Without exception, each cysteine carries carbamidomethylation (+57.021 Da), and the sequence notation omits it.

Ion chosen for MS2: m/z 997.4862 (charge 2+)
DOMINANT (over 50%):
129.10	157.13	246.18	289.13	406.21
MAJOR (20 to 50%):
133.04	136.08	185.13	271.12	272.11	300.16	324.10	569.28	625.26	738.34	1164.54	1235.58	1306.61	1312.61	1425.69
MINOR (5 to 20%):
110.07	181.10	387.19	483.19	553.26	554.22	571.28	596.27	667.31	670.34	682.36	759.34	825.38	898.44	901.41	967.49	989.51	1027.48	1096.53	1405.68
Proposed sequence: ALDSTTVAAHESEIYCKV
Match confidence: high
Alternative assignments: -
Modified residues: only the fixed ones
Precursor mass error: +5.8 ppm
Protein: Cysteine and glycine-rich protein 3 (CSRP3, P50461)
Position in protein: 43-60
Measured neutral mass: 1992.958 Da
Explained peaks:
110.07: imm. H
133.04: imm. C(cam)
136.08: imm. Y
157.13: a2
185.13: b2
246.18: y2
289.13: internal-CK
300.16: b3
324.10: internal-YC
387.19: b4
406.21: y3
483.19: internal-HESE
569.28: y4
571.28: b6-H2O
670.34: b7-H2O
682.36: y5
898.44: y7
967.49: b10
1027.48: y8
1096.53: b11
1164.54: y9
1235.58: y10
1306.61: y11
1312.61: b13
1405.68: y12
1425.69: b14

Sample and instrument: Origin (species): Homo sapiens. Sample conditions: clinical group: histologically normal; time: adult; material: heart; extract: basic reversed-phase peptide fractionation; method: basic reversed-phase fractionation, LTQ Orbitrap Velos; fraction: 20. Fragmentation technique: HCD.